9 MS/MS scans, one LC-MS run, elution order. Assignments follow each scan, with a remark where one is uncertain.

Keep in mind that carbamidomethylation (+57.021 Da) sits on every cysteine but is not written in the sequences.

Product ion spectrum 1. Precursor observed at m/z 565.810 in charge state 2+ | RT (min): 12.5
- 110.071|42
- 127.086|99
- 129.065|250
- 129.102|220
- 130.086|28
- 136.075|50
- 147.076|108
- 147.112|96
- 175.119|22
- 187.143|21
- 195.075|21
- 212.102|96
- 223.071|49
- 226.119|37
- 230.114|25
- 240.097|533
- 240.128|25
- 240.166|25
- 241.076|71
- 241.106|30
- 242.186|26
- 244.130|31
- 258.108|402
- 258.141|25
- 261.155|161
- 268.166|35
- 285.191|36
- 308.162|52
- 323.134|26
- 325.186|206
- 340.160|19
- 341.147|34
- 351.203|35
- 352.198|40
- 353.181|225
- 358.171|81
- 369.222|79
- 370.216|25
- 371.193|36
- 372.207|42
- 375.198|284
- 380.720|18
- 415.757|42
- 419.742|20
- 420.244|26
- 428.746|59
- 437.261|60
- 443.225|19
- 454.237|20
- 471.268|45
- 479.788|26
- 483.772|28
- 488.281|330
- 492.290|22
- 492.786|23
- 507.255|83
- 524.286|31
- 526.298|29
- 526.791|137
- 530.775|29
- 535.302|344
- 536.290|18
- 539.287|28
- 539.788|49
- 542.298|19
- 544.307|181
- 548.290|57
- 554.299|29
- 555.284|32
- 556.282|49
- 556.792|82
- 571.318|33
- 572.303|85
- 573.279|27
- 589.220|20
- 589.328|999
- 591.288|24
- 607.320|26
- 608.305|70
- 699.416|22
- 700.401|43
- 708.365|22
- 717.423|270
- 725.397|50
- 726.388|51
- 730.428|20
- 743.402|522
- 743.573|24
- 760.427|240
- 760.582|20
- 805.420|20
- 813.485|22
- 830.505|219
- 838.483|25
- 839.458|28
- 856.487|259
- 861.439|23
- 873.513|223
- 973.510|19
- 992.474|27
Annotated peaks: 147.112 y1 +K; 261.155 y2 +N; 375.198 y3 +N; 488.281 y4 +L; 589.328 y5 +T; 760.427 y6 +K[Carbamyl]; 380.720 y6^2; 873.513 y7 +I; 437.261 y7^2; 258.108 b2 +EQ; 371.193 b3 +I; 129.102 y1-H2O; 130.086 y1-NH3; 244.130 y2-NH3; 358.171 y3-NH3; 571.318 y5-H2O; 572.303 y5-NH3; 743.402 y6-NH3; 372.207 y6-NH3^2; 856.487 y7-NH3; 428.746 y7-NH3^2; 240.097 b2-H2O; 353.181 b3-H2O; 524.286 b4-H2O; 230.114 a2; 285.191 int. IK[Carbamyl]; 443.225 int. TLNN
Rank 1: EQIK[Carbamyl]TLNNK
Confidence: 90%

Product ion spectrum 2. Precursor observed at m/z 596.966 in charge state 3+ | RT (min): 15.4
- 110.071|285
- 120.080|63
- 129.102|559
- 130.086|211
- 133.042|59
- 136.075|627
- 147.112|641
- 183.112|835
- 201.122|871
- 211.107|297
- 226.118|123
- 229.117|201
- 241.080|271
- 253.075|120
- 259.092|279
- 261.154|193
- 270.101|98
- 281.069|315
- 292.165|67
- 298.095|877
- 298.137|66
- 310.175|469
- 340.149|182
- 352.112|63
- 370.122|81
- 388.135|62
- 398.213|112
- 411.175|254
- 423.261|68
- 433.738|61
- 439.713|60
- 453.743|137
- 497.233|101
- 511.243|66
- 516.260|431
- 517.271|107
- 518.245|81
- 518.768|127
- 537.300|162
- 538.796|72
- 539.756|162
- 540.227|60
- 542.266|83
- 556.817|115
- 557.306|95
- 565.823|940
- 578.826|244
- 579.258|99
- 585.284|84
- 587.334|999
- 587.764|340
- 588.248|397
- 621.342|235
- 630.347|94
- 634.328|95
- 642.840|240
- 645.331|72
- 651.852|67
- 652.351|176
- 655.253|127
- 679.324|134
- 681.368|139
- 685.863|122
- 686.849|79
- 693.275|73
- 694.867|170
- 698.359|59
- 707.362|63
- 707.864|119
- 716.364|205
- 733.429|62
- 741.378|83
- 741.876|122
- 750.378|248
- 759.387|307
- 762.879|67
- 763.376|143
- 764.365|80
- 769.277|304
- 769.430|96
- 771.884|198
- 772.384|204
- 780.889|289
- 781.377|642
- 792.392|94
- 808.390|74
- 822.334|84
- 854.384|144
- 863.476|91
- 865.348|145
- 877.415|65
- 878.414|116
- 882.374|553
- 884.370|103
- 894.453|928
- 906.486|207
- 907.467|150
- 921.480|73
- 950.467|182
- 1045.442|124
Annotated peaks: 147.112 y1 +K; 261.154 y2 +N; 398.213 y3 +H; 769.430 y6 +SLK[Carbamyl]; 906.486 y7 +H; 453.743 y7^2; 538.796 y9^2 +GI; 587.334 y10^2 +P; 651.852 y11^2 +E; 716.364 y12^2 +E; 780.889 y13^2 +E; 229.117 b2 +EV; 129.102 y1-H2O; 130.086 y1-NH3; 642.840 y11-H2O^2; 707.362 y12-H2O^2; 707.864 y12-NH3^2; 771.884 y13-H2O^2; 772.384 y13-NH3^2; 211.107 b2-H2O; 340.149 b3-H2O; 201.122 a2; 370.122 int. EEE-H2O; 388.135 int. EEE; 110.071 immonium H
Rank 1: EVEEEPGIHSLK[Carbamyl]HNK
Confidence: 80%
Runners-up: something else (20%)

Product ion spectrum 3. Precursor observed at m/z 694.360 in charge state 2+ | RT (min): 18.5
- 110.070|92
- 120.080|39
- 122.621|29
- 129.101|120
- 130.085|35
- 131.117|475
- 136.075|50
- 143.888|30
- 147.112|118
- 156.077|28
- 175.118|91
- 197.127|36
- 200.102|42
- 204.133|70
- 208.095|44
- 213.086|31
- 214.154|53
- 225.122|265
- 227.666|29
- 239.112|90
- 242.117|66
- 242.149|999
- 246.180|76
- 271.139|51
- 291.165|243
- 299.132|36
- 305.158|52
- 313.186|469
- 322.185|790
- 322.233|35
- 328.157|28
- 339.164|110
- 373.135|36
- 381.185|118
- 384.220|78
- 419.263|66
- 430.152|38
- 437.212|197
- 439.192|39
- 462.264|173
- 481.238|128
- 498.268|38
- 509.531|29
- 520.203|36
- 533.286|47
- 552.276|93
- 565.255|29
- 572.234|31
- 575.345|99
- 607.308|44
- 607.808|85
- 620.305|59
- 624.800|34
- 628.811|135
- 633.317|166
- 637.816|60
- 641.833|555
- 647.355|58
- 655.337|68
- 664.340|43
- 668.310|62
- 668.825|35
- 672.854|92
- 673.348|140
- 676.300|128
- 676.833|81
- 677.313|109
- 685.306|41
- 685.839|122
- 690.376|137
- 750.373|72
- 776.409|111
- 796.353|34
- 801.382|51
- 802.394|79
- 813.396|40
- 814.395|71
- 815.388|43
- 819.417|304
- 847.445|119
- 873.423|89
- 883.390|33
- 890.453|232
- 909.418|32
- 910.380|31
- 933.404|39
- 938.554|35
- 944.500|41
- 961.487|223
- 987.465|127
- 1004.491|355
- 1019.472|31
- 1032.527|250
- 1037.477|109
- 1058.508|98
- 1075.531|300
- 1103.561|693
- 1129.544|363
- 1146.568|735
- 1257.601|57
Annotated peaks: 147.112 y1 +K; 204.133 y2 +G; 291.165 y3 +S; 462.264 y4 +K[Carbamyl]; 575.345 y5 +I; 690.376 y6 +D; 819.417 y7 +E; 890.453 y8 +A; 1004.491 y9 +N; 1075.531 y10 +A; 1146.568 y11 +A; 637.816 y12^2 +Q; 242.149 b2 +LQ; 313.186 b3 +A; 384.220 b4 +A; 498.268 b5 +N; 129.101 y1-H2O; 130.085 y1-NH3; 673.348 y6-NH3; 802.394 y7-NH3; 873.423 y8-NH3; 437.212 y8-NH3^2; 987.465 y9-NH3; 1058.508 y10-NH3; 1129.544 y11-NH3; 1257.601 y12-NH3; 628.811 y12-H2O^2; 225.122 b2-NH3; 481.238 b5-NH3; 552.276 b6-NH3; 909.418 b9-NH3; 214.154 a2; 685.839 precursor-NH3^2; 200.102 int. QA; 271.139 int. QAA; 328.157 int. AANA; 430.152 int. NAED
Rank 1: LQAANAEDIK[Carbamyl]SGK
Confidence: 90%

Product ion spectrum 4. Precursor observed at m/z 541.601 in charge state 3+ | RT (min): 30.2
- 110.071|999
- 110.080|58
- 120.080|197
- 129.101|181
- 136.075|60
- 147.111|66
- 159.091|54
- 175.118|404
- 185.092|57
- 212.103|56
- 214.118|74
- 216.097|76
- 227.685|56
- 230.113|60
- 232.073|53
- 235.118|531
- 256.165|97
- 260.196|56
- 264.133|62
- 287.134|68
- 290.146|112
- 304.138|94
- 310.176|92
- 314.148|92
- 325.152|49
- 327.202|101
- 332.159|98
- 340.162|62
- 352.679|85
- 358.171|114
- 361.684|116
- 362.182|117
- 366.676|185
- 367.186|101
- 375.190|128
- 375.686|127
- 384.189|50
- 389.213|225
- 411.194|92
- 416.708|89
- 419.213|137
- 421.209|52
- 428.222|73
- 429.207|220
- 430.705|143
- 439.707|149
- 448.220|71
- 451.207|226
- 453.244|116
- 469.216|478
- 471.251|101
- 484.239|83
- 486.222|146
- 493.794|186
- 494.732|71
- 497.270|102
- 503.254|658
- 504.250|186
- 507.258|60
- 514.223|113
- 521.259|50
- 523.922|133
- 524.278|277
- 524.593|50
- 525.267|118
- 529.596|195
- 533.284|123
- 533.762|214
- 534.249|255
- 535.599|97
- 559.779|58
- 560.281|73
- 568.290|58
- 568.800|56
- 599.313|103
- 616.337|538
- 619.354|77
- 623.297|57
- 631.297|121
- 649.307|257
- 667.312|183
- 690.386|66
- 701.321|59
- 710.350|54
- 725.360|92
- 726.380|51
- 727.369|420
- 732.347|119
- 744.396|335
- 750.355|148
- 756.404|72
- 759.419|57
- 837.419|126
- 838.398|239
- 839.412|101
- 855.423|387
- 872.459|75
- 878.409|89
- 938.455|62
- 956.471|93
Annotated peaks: -
Rank 1: no confident match

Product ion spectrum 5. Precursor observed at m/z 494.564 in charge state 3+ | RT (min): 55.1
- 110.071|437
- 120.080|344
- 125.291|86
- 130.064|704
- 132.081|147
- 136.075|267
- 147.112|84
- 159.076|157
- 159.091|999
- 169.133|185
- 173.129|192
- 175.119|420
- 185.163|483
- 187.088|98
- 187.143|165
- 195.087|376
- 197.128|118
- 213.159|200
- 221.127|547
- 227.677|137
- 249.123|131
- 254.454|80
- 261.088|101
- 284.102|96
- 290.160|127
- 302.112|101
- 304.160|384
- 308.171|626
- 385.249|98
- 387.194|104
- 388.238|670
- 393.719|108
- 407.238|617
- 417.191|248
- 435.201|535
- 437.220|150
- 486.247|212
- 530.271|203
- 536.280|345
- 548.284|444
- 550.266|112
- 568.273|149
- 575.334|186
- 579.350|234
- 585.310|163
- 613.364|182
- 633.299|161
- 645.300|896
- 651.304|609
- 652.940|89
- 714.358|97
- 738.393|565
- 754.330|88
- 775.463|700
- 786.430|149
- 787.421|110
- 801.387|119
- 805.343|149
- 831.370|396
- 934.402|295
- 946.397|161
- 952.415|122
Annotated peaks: 175.119 y1 +R; 304.160 y2 +E; 435.201 y3 +M; 548.284 y4 +L; 645.300 y5 +D[Dehydrated]; 946.397 y7 +DW; 195.087 b2 +HG; 308.171 b3 +I; 407.238 b4 +V; 536.280 b5 +E; 651.304 b6 +D; 934.402 b8 +WD[Dehydrated]; 417.191 y3-H2O; 530.271 y4-H2O; 290.160 b3-H2O; 633.299 b6-H2O; 185.163 int. IV-CO; 213.159 int. IV; 261.088 int. ME; 284.102 int. WD[Dehydrated]; 302.112 int. DW; 110.071 immonium H; 159.091 immonium W
Rank 1: HGIVEDWD[Dehydrated]LMER
Confidence: 90%

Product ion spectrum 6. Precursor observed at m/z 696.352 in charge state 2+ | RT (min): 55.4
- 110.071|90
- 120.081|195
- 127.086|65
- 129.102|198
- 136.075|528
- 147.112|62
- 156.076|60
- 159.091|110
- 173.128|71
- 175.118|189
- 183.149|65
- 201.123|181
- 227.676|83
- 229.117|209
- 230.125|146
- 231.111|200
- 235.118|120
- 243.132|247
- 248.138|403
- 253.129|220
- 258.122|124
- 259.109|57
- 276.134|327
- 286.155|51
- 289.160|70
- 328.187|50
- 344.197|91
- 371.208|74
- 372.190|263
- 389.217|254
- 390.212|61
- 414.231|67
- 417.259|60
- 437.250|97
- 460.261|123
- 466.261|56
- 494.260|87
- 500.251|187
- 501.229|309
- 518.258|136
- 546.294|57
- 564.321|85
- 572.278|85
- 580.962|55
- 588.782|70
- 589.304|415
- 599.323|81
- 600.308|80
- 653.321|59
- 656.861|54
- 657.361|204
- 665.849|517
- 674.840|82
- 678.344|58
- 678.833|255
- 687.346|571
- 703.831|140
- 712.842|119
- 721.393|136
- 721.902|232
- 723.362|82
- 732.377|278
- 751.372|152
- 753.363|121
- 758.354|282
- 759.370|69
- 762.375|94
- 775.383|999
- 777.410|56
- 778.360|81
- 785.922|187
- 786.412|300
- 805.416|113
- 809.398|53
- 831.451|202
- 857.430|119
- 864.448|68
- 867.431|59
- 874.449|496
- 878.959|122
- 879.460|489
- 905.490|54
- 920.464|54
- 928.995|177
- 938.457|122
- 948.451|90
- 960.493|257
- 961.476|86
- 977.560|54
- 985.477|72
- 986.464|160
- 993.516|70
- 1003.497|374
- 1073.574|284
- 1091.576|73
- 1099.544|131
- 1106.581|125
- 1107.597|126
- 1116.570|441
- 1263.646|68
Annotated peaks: 175.118 y1 +R; 289.160 y2 +N; 460.261 y3 +K[Carbamyl]; 589.304 y4 +E; 775.383 y5 +W; 874.449 y6 +V; 1003.497 y7 +E; 1116.570 y8 +L; 1263.646 y9 +F; 276.134 b2 +QF; 389.217 b3 +L; 518.258 b4 +E; 572.278 y4-NH3; 758.354 y5-NH3; 857.430 y6-NH3; 985.477 y7-H2O; 986.464 y7-NH3; 1099.544 y8-NH3; 258.122 b2-H2O; 259.109 b2-NH3; 371.208 b3-H2O; 372.190 b3-NH3; 500.251 b4-H2O; 501.229 b4-NH3; 248.138 a2; 687.346 precursor-H2O^2; 201.123 int. EV-CO; 229.117 int. EV; 243.132 int. LE; 286.155 int. VW; 120.081 immonium F; 159.091 immonium W
Rank 1: QFLEVWEK[Carbamyl]NR
Confidence: 90%

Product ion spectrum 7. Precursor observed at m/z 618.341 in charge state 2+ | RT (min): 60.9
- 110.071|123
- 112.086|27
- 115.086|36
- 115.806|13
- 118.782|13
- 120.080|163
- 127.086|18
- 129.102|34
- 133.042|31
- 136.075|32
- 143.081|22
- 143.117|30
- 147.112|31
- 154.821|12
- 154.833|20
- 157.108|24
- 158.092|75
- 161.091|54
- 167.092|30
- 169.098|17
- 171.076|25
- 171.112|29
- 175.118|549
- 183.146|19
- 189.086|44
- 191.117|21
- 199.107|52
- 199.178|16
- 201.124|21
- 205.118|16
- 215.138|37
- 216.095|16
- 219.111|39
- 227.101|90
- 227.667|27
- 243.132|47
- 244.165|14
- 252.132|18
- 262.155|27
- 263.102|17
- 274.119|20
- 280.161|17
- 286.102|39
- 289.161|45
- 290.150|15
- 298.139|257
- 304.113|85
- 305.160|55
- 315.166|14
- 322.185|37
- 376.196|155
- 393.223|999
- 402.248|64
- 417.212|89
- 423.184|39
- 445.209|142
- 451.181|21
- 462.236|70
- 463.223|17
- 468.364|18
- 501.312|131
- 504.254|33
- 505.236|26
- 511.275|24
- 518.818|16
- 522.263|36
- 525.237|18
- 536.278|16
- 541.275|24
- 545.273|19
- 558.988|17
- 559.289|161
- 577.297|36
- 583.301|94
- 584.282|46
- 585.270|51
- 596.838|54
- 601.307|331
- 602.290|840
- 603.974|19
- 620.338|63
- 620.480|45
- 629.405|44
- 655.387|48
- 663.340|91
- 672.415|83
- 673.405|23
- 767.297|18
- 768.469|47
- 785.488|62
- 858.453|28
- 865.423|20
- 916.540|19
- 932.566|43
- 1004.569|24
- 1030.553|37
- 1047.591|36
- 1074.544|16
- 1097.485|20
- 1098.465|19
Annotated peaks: 175.118 y1 +R; 289.161 y2 +N; 402.248 y3 +L; 501.312 y4 +V; 672.415 y5 +K[Carbamyl]; 932.566 y7 +FL; 1047.591 y8 +D; 189.086 b2 +TS; 304.113 b3 +D; 451.181 b4 +F; 157.108 y1-H2O; 158.092 y1-NH3; 655.387 y5-NH3; 768.469 y6-NH3; 171.076 b2-H2O; 286.102 b3-H2O; 161.091 a2; 423.184 a4; 112.086 immonium R-NH3; 120.080 immonium F
Rank 1: TSDFLK[Carbamyl]VLNR
Confidence: 90%

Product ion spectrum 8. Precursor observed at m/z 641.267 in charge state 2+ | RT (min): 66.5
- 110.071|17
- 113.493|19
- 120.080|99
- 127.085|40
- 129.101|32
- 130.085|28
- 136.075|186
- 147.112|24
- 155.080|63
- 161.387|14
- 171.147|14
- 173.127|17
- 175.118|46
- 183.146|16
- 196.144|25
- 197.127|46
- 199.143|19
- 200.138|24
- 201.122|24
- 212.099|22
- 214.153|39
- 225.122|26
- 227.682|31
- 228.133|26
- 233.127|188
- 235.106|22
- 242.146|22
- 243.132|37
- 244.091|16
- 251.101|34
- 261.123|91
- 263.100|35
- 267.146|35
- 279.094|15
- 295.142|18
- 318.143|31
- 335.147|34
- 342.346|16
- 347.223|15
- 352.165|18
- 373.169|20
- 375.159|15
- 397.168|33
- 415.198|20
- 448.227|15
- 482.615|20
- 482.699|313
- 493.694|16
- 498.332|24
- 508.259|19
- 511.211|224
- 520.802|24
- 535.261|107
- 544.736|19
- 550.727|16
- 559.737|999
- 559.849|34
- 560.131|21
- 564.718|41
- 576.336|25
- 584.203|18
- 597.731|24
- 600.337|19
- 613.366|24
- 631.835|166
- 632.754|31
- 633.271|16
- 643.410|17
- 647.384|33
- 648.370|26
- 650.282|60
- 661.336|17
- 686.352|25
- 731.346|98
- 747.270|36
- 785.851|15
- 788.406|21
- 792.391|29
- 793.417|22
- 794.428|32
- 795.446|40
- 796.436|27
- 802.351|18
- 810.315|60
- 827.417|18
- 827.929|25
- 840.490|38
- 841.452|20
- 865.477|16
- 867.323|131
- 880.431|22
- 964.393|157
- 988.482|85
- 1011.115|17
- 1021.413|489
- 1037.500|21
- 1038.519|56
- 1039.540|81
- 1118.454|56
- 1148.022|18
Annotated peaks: 175.118 y1 +R; 335.147 y2 +C; 448.227 y3 +L; 535.261 y4 +S; 650.282 y5 +D; 810.315 y6 +C; 964.393 y8 +PG; 482.699 y8^2; 1021.413 y9 +G; 511.211 y9^2; 1118.454 y10 +P; 559.737 y10^2; 261.123 b2 +YP; 318.143 b3 +G; 415.198 b4 +P; 747.270 b7 +GCD; 633.271 y5-NH3; 550.727 y10-H2O^2; 233.127 a2; 632.754 precursor-NH3^2; 127.085 int. PG-CO; 155.080 int. PG; 173.127 int. SL-CO; 201.122 int. SL; 136.075 immonium Y
Rank 1: YPGPGCDSLCR
Confidence: 99%

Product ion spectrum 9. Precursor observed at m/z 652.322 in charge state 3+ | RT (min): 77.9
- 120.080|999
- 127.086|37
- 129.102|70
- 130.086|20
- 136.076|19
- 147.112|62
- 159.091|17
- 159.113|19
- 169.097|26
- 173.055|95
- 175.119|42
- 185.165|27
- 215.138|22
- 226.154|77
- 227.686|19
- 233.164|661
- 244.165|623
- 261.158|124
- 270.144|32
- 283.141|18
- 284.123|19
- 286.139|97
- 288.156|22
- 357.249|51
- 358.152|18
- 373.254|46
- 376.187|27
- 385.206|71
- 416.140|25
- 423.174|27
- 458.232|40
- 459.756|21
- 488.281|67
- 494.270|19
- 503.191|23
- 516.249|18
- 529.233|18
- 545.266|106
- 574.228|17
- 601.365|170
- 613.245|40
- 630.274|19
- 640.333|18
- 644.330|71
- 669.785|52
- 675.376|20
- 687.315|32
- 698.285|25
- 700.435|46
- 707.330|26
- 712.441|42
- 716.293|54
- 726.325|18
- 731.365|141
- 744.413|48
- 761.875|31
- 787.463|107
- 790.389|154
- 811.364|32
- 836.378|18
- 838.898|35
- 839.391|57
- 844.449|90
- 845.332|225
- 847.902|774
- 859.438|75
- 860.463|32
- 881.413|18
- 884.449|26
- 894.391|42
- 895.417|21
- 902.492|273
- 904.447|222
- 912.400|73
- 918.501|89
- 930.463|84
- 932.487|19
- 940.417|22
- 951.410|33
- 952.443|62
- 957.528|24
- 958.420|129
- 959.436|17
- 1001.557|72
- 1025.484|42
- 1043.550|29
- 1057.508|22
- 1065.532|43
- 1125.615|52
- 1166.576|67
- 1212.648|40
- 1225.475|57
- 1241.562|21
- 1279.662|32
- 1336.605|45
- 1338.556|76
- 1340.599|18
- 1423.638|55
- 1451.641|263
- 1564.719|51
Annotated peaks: -
Rank 1: unidentified

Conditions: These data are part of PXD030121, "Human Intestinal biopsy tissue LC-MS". Sample source (organism): Homo sapiens. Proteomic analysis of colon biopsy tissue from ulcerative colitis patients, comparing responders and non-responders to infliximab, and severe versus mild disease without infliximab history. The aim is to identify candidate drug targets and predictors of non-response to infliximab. Sample conditions: material: colon biopsy tissue; clinical group: severe ulcerative colitis; treatment: none (no infliximab history). The digest was prepared with trypsin. Instrument and fragmentation method: Orbitrap Exploris 480, HCD.